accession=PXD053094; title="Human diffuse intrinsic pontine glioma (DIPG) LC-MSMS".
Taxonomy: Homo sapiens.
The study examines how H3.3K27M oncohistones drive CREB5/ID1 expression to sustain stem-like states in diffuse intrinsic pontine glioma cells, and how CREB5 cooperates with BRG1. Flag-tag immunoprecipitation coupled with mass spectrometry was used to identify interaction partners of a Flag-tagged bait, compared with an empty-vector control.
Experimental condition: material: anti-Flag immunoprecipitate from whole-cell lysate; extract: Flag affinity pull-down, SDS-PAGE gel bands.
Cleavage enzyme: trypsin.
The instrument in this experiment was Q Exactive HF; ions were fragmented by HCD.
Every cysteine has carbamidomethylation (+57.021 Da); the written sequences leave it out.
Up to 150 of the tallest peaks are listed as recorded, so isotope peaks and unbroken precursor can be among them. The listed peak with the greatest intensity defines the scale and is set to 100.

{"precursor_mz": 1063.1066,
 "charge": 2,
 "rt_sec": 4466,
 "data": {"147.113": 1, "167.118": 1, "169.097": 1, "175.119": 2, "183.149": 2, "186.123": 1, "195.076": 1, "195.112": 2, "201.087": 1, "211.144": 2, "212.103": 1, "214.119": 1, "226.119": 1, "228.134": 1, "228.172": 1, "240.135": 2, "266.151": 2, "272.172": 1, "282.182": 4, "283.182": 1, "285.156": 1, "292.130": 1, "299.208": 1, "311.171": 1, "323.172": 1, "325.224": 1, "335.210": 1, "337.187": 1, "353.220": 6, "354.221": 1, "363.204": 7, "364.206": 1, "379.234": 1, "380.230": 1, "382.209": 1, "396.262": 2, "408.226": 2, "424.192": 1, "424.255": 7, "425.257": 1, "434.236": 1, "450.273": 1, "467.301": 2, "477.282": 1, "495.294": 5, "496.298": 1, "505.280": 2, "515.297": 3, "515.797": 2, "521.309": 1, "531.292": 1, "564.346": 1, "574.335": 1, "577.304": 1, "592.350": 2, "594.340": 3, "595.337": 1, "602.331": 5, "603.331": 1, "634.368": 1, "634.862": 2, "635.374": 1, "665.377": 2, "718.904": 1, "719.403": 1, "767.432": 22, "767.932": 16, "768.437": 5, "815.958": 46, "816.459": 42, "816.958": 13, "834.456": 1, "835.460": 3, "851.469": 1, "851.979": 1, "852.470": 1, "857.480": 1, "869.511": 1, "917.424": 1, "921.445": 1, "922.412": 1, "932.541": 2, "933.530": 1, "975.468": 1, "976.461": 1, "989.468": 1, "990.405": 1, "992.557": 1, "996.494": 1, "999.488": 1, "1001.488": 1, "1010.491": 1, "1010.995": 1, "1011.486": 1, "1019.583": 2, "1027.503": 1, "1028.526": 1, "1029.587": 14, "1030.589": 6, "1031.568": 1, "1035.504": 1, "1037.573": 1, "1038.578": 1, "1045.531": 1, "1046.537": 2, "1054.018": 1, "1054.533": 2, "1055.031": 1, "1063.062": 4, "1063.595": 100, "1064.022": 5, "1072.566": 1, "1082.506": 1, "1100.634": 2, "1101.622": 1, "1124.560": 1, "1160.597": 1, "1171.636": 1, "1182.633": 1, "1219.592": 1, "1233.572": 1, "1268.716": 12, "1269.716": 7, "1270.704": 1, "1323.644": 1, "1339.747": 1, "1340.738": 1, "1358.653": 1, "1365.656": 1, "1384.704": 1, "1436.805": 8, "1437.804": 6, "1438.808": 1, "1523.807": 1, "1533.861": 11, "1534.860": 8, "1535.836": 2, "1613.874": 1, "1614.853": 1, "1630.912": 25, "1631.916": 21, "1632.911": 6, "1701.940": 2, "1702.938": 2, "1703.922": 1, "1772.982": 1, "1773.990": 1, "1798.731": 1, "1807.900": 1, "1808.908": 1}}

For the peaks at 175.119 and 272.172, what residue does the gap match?
The difference is 97.053, which corresponds to proline (P), residue mass 97.053.

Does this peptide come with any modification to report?
Nope.

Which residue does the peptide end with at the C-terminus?
It is arginine (R).

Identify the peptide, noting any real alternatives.
AAPLAAPPPAPAAPPAVAPPAGPR
Probability correct: 99%

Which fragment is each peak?
PP-CO internal = 167.118, AP internal = 169.097, y1 = 175.119, PL-CO internal = 183.149, PP internal = 195.112, PL internal = 211.144, PAG internal = 226.119, b3 = 240.135, APP internal = 266.151, y2 = 272.172, APL internal = 282.182, APAA internal = 311.171, PPAG internal = 323.172, a4 = 325.224, b4-H2O = 335.210, AAPP internal = 337.187, b4 = 353.220, b4 isotope = 354.221, APPP internal = 363.204, APPP internal isotope = 364.206, a5 = 396.262, PAPAA internal = 408.226, b5 = 424.255, b5 isotope = 425.257, PLAAP internal = 450.273, a6 = 467.301, b6-H2O = 477.282, b6 = 495.294, b6 isotope = 496.298, PPAPAA internal = 505.280, PPPAPA internal = 531.292, b7-H2O = 574.335, y6-NH3 = 577.304, b7 = 592.350, y6 = 594.340, y14 2+ = 634.862, y7 = 665.377, y16 2+ = 718.904, y16 2+ isotope = 719.403, y17 2+ = 767.432, y17 2+ isotope = 767.932, y17 2+ 2nd isotope = 768.437, y18 2+ = 815.958, y18 2+ isotope = 816.459, y18 2+ 2nd isotope = 816.958, y19 2+ = 851.469, b10 = 857.480, y10 = 932.541, y11 = 1029.587, y11 isotope = 1030.589, y12 = 1100.634, y14 = 1268.716, y14 isotope = 1269.716, y15 = 1339.747, y16 = 1436.805, y16 isotope = 1437.804, y16 2nd isotope = 1438.808, y17 = 1533.861, y17 isotope = 1534.860, y18-NH3 = 1613.874, y18 = 1630.912, y18 isotope = 1631.916, y18 2nd isotope = 1632.911, y19 = 1701.940, y19 isotope = 1702.938, y20 = 1772.982, y20 isotope = 1773.990

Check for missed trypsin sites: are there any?
No missed cleavages.

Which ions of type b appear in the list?
b3, b4, b5, b6, b7 and b10.

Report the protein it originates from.
Sterile alpha motif domain-containing protein 1 (SAMD1, Q6SPF0), residues 174 to 197.